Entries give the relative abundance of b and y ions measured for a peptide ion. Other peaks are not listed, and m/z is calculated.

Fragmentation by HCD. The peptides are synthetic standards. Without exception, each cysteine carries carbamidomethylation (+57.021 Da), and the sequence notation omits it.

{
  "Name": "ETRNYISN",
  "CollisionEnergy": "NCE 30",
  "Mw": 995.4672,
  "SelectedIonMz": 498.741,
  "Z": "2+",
  "data": [[133.061, 94, "y_1+"], [220.093, 100, "y_2+"], [332.656, 4, "b_5++"], [501.242, 7, "b_4+"], [664.305, 63, "b_5+"], [766.384, 5, "y_6+"], [777.389, 95, "b_6+"], [864.421, 43, "b_7+"]]
}

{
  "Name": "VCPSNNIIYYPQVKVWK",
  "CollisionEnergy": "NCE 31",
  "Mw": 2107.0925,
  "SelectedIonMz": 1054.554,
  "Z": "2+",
  "data": [[147.113, 7, "y_1+"], [260.106, 40, "b_2+"], [333.192, 32, "y_2+"], [432.261, 16, "y_3+"], [558.234, 2, "b_5+"], [560.355, 31, "y_4+"], [659.424, 10, "y_5+"], [672.277, 7, "b_6+"], [785.361, 16, "b_7+"], [787.482, 4, "y_6+"], [884.535, 100, "y_7+"], [898.445, 4, "b_8+"], [925.004, 25, "y_15++"], [1005.019, 6, "y_16++"], [1047.599, 43, "y_8+"], [1061.508, 3, "b_9+"], [1210.662, 54, "y_9+"], [1224.572, 3, "b_10+"], [1323.746, 58, "y_10+"], [1436.830, 12, "y_11+"], [1550.873, 7, "y_12+"], [1664.916, 4, "y_13+"], [1751.948, 3, "y_14+"], [1849.001, 13, "y_15+"]]
}

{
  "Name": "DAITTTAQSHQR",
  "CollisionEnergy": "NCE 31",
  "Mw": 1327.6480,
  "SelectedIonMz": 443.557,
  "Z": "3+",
  "data": [[175.119, 20, "y_1+"], [187.071, 43, "b_2+"], [264.138, 1, "y_4++"], [300.155, 11, "b_3+"], [303.178, 20, "y_2+"], [328.167, 7, "y_5++"], [363.686, 26, "y_6++"], [401.203, 5, "b_4+"], [414.210, 57, "y_7++"], [440.236, 19, "y_3+"], [464.733, 57, "y_8++"], [515.257, 100, "y_9++"], [527.268, 46, "y_4+"], [571.799, 17, "y_10++"], [603.298, 2, "b_6+"], [655.327, 44, "y_5+"], [726.364, 47, "y_6+"], [827.412, 48, "y_7+"], [928.460, 13, "y_8+"], [1029.507, 4, "y_9+"]]
}

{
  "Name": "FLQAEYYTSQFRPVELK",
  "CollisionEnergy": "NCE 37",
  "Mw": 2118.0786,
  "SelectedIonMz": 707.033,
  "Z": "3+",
  "data": [[147.113, 84, "y_1+"], [260.197, 99, "y_2+"], [261.160, 65, "b_2+"], [371.235, 29, "y_6++"], [389.218, 36, "b_3+"], [444.769, 2, "y_7++"], [460.255, 8, "b_4+"], [488.308, 2, "y_4+"], [508.798, 4, "y_8++"], [552.314, 18, "y_9++"], [585.361, 38, "y_5+"], [589.298, 2, "b_5+"], [602.838, 42, "y_10++"], [684.370, 44, "y_11++"], [741.462, 28, "y_6+"], [765.901, 25, "y_12++"], [830.422, 11, "y_13++"], [865.930, 14, "b_14++"], [888.530, 45, "y_7+"], [929.970, 2, "y_15++"], [1016.589, 26, "y_8+"], [1103.621, 78, "y_9+"], [1204.668, 100, "y_10+"], [1367.732, 48, "y_11+"], [1530.795, 22, "y_12+"], [1659.838, 9, "y_13+"], [1730.875, 3, "y_14+"]]
}

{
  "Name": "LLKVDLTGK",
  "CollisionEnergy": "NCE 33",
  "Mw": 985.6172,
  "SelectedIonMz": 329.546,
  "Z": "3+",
  "data": [[147.113, 36, "y_1+"], [153.095, 1, "y_3++"], [204.134, 89, "y_2+"], [227.175, 5, "b_2+"], [285.186, 1, "b_5++"], [305.182, 98, "y_3+"], [355.270, 2, "b_3+"], [380.732, 17, "y_7++"], [418.266, 45, "y_4+"], [437.274, 2, "y_8++"], [454.339, 5, "b_4+"], [533.293, 54, "y_5+"], [569.366, 9, "b_5+"], [632.361, 100, "y_6+"], [760.456, 22, "y_7+"]]
}

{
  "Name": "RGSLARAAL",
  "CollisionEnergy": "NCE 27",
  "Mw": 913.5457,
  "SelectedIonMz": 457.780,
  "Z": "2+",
  "data": [[132.102, 41, "y_1+"], [203.139, 34, "y_2+"], [214.130, 3, "b_2+"], [243.145, 4, "b_5++"], [274.176, 7, "y_3+"], [301.162, 5, "b_3+"], [307.703, 3, "y_6++"], [321.196, 100, "b_6++"], [356.714, 33, "b_7++"], [392.233, 70, "b_8++"], [414.246, 20, "b_4+"], [485.283, 27, "b_5+"], [501.314, 11, "y_5+"], [614.398, 8, "y_6+"], [701.430, 18, "y_7+"], [758.452, 72, "y_8+"]]
}

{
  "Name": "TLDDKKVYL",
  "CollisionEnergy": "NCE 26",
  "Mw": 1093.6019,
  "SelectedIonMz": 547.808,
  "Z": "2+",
  "data": [[132.102, 4, "y_1+"], [215.139, 48, "b_2+"], [295.165, 39, "y_2+"], [330.166, 13, "b_3+"], [440.742, 39, "y_7++"], [445.193, 9, "b_4+"], [482.261, 39, "b_8++"], [497.284, 26, "y_8++"], [522.329, 9, "y_4+"], [650.424, 13, "y_5+"], [701.383, 9, "b_6+"], [765.451, 17, "y_6+"], [800.451, 39, "b_7+"], [880.477, 100, "y_7+"], [963.515, 9, "b_8+"]]
}

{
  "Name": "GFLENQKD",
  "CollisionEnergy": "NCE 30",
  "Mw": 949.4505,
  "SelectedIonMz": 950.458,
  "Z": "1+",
  "data": [[205.097, 36, "b_2+"], [262.140, 56, "y_2+"], [318.181, 51, "b_3+"], [390.198, 43, "y_3+"], [447.224, 37, "b_4+"], [504.241, 100, "y_4+"], [561.267, 30, "b_5+"], [633.284, 43, "y_5+"], [689.325, 55, "b_6+"], [746.368, 66, "y_6+"]]
}

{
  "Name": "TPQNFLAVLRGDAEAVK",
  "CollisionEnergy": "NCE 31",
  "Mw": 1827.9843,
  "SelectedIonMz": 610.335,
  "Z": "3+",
  "data": [[147.113, 49, "y_1+"], [199.108, 28, "b_2+"], [246.181, 15, "y_2+"], [317.218, 13, "y_3+"], [327.166, 5, "b_3+"], [441.209, 10, "b_4+"], [446.261, 3, "y_4+"], [479.769, 8, "y_9++"], [517.298, 10, "y_5+"], [529.304, 15, "y_10++"], [564.822, 44, "y_11++"], [588.278, 8, "b_5+"], [621.364, 44, "y_12++"], [656.854, 5, "b_12++"], [689.346, 5, "y_7+"], [692.373, 5, "b_13++"], [694.898, 41, "y_13++"], [751.920, 100, "y_14++"], [756.894, 13, "b_14++"], [772.399, 3, "b_7+"], [792.412, 18, "b_15++"], [815.949, 85, "y_15++"], [864.476, 13, "y_16++"], [1128.637, 3, "y_11+"]]
}

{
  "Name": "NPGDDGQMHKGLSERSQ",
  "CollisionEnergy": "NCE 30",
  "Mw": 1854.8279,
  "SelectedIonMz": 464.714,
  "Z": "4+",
  "data": [[147.076, 55, "y_1+"], [212.103, 7, "b_2+"], [234.108, 10, "y_2+"], [303.646, 17, "y_5++"], [347.853, 9, "y_9+++"], [360.188, 2, "y_6++"], [390.210, 23, "y_3+"], [391.533, 12, "y_10+++"], [452.746, 34, "y_8++"], [453.226, 100, "y_12+++"], [491.569, 34, "y_13+++"], [519.252, 40, "y_4+"], [521.275, 87, "y_9++"], [529.911, 15, "y_14+++"], [548.918, 46, "y_15+++"], [581.269, 50, "y_16+++"], [586.796, 78, "y_10++"], [606.284, 84, "y_5+"], [650.825, 6, "y_11++"], [679.336, 26, "y_12++"], [719.368, 10, "y_6+"], [736.849, 28, "y_13++"], [776.390, 44, "y_7+"], [794.363, 4, "y_14++"], [822.873, 17, "y_15++"], [904.485, 17, "y_8+"]]
}